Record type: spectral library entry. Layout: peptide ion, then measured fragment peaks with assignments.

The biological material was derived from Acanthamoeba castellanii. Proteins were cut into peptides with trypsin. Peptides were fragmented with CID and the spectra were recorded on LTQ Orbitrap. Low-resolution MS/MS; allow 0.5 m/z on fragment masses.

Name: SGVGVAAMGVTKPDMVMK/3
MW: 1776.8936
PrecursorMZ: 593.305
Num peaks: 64
244.25 4 b3
301.18 3 b4
343.67 2
350.28 2
355.17 2
361.38 2
372.36 4
373.46 2
396.35 2
400.32 6 b5
471.08 2
473.63 2
475.34 2
480.19 3
494.31 3
501.09 2
515.33 3
520.61 2
523.25 2
524.65 2
529.84 5 b12^2
542.64 2
545.33 17
546.16 9
547.70 2
549.65 2
552.71 2
553.40 4 y10^2
561.14 2
562.42 2
572.25 5
575.02 9
575.86 5
576.47 6
577.98 2
581.05 4
582.05 6
584.03 3
584.92 3
619.07 6 y11^2
654.35 16 y12^2
655.02 6
660.59 2
685.64 2
690.15 67 y13^2
691.05 10
704.21 2
720.51 9 y6
721.46 2 y6 M+1
726.67 2
729.49 3
739.48 4 y14^2
740.24 3
759.72 2
763.09 2
768.24 100 y15^2
768.97 14
771.68 3
789.49 2
809.55 2
817.72 6 y16^2
846.25 4 y17^2
973.69 2
981.57 3
Probability correct: 99%